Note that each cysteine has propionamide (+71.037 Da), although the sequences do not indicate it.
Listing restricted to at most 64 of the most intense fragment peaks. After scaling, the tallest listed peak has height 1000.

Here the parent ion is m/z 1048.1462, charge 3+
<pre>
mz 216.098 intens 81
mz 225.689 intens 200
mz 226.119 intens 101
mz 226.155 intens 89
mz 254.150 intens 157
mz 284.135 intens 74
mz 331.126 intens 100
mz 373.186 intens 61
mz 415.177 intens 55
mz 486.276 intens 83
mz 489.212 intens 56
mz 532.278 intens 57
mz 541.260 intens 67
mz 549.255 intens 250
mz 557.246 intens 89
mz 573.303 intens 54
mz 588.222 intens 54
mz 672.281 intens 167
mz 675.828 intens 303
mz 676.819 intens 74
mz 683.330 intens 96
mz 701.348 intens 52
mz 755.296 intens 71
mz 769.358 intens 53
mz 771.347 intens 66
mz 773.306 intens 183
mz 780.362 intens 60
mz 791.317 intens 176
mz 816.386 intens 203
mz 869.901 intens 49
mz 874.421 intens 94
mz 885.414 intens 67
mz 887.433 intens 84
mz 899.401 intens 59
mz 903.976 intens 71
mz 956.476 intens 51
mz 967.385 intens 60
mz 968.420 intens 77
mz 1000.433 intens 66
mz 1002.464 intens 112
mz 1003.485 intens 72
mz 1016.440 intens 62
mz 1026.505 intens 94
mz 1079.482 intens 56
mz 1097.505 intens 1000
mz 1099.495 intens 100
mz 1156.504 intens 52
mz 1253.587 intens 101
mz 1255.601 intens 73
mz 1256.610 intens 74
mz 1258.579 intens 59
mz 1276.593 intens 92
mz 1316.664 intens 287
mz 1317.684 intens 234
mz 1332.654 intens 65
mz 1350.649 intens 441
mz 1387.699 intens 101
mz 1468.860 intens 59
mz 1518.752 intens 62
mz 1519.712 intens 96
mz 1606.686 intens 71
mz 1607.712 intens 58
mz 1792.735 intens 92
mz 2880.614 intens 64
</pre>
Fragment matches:
| m/z | ion |
|---|---|
| 284.14 | y3 +AGH |
| 415.18 | y4 +M |
| 557.25 | y6 +AA |
| 672.28 | y7 +D |
| 771.35 | y8 +V |
| 899.40 | y9 +Q |
| 1000.43 | y10 +T |
| 1097.51 | y11 +P |
| 549.26 | y11(2+) |
| 1253.59 | y13 +GV |
| 1350.65 | y14 +P |
| 675.83 | y14(2+) |
| 791.32 | b9 |
| 1016.44 | b11 +PQ |
| 1276.59 | b13 +FI |
| 1606.69 | b16 +SQD |
| 1079.48 | y11-H2O |
| 1332.65 | y14-H2O |
| 1519.71 | y15-NH3 |
| 588.22 | b7-H2O |
| 773.31 | b9-H2O |
| 1258.58 | b13-H2O |
| 216.10 | SQ internal |
| 226.12 | QP internal |
| 254.15 | PGV internal |
| 331.13 | SQD internal |
| 373.19 | PQF internal |
| 541.26 | PTQVD internal |
| 573.30 | PQFIS internal |
Candidates:
1. DTSSGGTGQPQFISQDWPGVPTQVDAAMAGH (probable, 90%)
Chemical formula: C134H200N38O48S | Monoisotopic mass: 3141.4098 Da | Precursor error: +2.2 ppm | Bonds covered: 14 of 30 | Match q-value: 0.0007

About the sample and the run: The proteins underwent trypsin digestion. Mass spectrometer: Orbitrap Exploris 240. Fragmentation method: HCD.